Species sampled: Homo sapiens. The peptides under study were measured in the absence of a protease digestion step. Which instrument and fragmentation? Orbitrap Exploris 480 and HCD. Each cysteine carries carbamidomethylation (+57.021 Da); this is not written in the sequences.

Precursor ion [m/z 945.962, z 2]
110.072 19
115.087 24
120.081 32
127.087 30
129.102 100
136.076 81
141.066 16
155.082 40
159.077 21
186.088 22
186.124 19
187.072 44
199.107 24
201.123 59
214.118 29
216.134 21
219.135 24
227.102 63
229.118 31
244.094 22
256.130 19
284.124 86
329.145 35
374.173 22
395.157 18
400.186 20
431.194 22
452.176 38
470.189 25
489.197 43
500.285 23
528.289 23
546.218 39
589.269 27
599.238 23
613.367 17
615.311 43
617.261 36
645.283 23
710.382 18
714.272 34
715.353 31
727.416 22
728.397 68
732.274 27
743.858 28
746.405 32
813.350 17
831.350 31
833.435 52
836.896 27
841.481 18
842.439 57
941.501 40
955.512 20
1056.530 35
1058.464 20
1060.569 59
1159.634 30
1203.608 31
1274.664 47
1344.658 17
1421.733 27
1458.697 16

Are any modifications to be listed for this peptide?
Modifications to report: none.

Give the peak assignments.
m/z 120.081: imm F
m/z 159.077: a2
m/z 187.072: b2
m/z 201.123: y2-H2O
m/z 219.135: y2
m/z 244.094: b3
m/z 284.124: internal EGP
m/z 329.145: internal DVN
m/z 374.173: internal PEF
m/z 400.186: internal ANVD
m/z 431.194: internal GPEF
m/z 452.176: b5-H2O
m/z 470.189: b5
m/z 489.197: internal PEFD
m/z 599.238: b6-H2O
m/z 617.261: b6
m/z 714.272: b7-H2O
m/z 728.397: y7-H2O
m/z 732.274: b7
m/z 746.405: y7
m/z 813.350: b8-H2O
m/z 831.350: b8
m/z 833.435: y8
m/z 836.896: b16++
m/z 1058.464: b10
m/z 1060.569: y10
m/z 1159.634: y11
m/z 1274.664: y12
m/z 1344.658: b13
m/z 1421.733: y13
m/z 1458.697: b14

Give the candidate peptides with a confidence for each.
GEGPEFDVNLSKANVDIS, probability 99%

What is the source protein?
Neuroblast differentiation-associated protein AHNAK (AHNAK, Q09666), residues 1013 to 1030.

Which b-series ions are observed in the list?
b2, b3, b5, b6, b7, b8, b10, b13, b14 and b16.

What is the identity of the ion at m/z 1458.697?
m/z 1458.697 is b14: the first 14 residues (GEGPEFDVNLSKAN), charge 1+.

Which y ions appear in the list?
y2, y7, y8, y10, y11, y12 and y13.